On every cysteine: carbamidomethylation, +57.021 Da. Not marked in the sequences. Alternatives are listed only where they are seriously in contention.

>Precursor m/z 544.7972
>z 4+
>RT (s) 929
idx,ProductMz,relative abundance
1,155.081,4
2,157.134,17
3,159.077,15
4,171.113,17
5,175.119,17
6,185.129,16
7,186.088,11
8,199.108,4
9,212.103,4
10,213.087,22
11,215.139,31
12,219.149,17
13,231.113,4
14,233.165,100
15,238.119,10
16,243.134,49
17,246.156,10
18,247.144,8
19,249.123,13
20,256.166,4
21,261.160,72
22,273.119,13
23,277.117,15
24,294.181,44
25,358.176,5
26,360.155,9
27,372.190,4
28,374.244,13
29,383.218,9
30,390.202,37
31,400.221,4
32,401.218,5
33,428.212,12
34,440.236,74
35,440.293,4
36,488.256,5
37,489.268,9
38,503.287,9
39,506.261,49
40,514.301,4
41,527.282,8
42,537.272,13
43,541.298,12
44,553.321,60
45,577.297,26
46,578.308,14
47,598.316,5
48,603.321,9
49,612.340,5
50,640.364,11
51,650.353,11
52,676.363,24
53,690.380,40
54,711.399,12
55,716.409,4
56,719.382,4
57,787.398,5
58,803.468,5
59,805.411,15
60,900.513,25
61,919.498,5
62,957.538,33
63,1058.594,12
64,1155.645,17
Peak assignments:
- y1 +R, 175.119
- y2 +A, 246.156
- y3 +H, 383.218
- y4 +G, 440.236
- y5 +I, 553.321
- y6 +H, 690.380
- y7 +L, 803.468
- y8 +P, 900.513
- y9 +G, 957.538
- y10 +T, 1058.594
- y11 +P, 1155.645
- b2 +IF, 261.160
- b3 +L, 374.244
- b4 +E, 503.287
- b5 +F, 650.353
- a2, 233.165
- internal GP, 155.081
- internal SA, 159.077
- internal IG, 171.113
- internal AN, 186.088
- internal PT, 199.108
- internal NP, 212.103
- internal LE-CO, 215.139
- internal FV-CO, 219.149
- internal LE, 243.134
- internal FV, 247.144
- internal EF-CO, 249.123
- internal SAN, 273.119
- internal EF, 277.117
- internal VSAN, 372.190
- internal FLE, 390.202
- internal LEFV, 489.268
- internal FLEF, 537.272
- internal PTGPLH, 603.321
ID: IFLEFVSANPTGPLHIGHAR
Conf.: 0.99
Modifications: none | Formula: C101H154N28O26 | Precursor error: +0.4 ppm | Explained intensity: 68% | Bond coverage: 15 of 19 | Source protein: Arginine--tRNA ligase (argS, P56128) | Protein positions: 112-131 | Organism: Helicobacter pylori | Measured neutral mass: 2175.160 Da
Likely also present: IAAEGVVALEVAPDFK/3 at m/z 543.64, with b2 185.129, b3 256.166, y2 294.181, y4 506.261, b6 541.298, y5 577.297, b7 640.364, y6 676.363, b8 711.399, y7 805.411

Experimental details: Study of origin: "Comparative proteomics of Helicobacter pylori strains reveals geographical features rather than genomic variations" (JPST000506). Conditions of this sample: organism: Helicobacter pylori. The proteins were cleaved with trypsin.